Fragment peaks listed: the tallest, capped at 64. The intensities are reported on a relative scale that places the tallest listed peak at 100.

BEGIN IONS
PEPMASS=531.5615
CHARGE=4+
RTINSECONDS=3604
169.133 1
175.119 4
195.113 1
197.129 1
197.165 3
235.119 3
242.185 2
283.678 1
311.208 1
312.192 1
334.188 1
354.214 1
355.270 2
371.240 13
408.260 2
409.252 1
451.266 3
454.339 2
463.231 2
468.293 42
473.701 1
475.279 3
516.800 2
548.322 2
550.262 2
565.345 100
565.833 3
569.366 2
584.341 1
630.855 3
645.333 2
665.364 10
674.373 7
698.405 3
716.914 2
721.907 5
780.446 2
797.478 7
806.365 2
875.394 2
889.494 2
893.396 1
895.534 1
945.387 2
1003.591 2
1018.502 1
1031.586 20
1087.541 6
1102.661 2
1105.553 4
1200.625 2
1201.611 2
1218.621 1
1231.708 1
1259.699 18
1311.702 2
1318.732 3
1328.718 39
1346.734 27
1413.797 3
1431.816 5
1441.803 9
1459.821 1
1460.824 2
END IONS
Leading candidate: KILVDEVPHVESIVPPPVR
Estimated probability: 99%
Elemental formula: C98H163N25O27
Precursor mass error: +0.9 ppm
Intensity explained: 81%
Backbone bonds with an ion: 15 of 18
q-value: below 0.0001
Protein: Histidine kinase group protein (SMACR_02891, A0A8S8ZH53)
Protein's organism: Sordaria macrospora
Precursor neutral mass: 2122.217 Da
Stretches of unproven order: K1-I2, P8-H9, P17-V18
Peak annotations: y5 at 565.345, y4 at 468.293, b12-H2O at 1328.718, b12 at 1346.734, b9 at 1031.586, b11 at 1259.699, y3 at 371.240, b13-H2O at 1441.803, b7 at 797.478, a13 at 1431.816, y1 at 175.119, y4-NH3 at 451.266, b10(2+) at 565.833, internal PH at 235.119, b6 at 698.405, a12 at 1318.732, b13 13C at 1460.824, a9 at 1003.591, internal EVPH at 463.231, b4 at 454.339, y5-NH3 at 548.322, b3 at 355.270, b7-NH3 at 780.446, b2 at 242.185, internal PHVES at 550.262, b5 at 569.366, b13 at 1459.821, internal PP at 195.113, internal VP at 197.129, y3-NH3 at 354.214, a11 at 1231.708, internal VPH at 334.188, b3-H2O(2+) at 169.133

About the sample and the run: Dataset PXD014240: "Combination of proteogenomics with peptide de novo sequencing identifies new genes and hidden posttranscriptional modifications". The sample comes from Sordaria macrospora. Conditions of this sample: strain: R19027 (wild type); genotype: wild type; genome: PRJNA391581; material: mycelium; time: 7 days; medium: BMM liquid medium; method: trypsin digestion, pH 8. Proteolytic enzyme: trypsin.